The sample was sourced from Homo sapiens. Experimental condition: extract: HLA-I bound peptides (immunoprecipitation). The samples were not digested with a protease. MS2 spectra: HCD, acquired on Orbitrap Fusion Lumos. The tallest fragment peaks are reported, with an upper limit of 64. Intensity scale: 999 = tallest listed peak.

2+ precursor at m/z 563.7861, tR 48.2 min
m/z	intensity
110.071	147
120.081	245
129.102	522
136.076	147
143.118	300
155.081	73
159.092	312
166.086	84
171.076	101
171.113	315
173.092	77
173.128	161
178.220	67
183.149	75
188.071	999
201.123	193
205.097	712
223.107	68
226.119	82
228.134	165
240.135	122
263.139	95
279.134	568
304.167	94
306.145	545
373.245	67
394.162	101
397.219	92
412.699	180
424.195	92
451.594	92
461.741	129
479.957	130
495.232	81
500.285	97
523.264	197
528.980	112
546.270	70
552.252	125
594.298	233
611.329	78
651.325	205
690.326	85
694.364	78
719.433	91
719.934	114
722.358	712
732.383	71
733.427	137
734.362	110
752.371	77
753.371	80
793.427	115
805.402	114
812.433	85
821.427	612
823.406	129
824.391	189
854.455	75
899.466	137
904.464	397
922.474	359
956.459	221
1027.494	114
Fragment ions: 205.097 [y1 +W]; 306.145 [y2 +T]; 956.459 [y9]; 1027.494 [y10 +A]; 171.113 [b2 +VA]; 228.134 [b3 +G]; 523.264 [b6 +SAH]; 594.298 [b7 +A]; 722.358 [b8 +Q]; 821.427 [b9 +V]; 922.474 [b10 +T]; 461.741 [b10^2+]; 904.464 [b10-H2O]; 143.118 [a2]; 694.364 [a8]; 793.427 [a9]; 173.128 [int. VT-CO]; 201.123 [int. VT]; 110.071 [imm(H)]; 159.092 [imm(W)]
Possible sequences: {"VAGSAHAQVTW": "very high, 99%"}
Mods: none
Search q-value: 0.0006
Protein match: Basement membrane-specific heparan sulfate proteoglycan core protein (HSPG2, P98160)
Protein positions: 2074-2084
Residues whose order the peaks leave open: S4-H6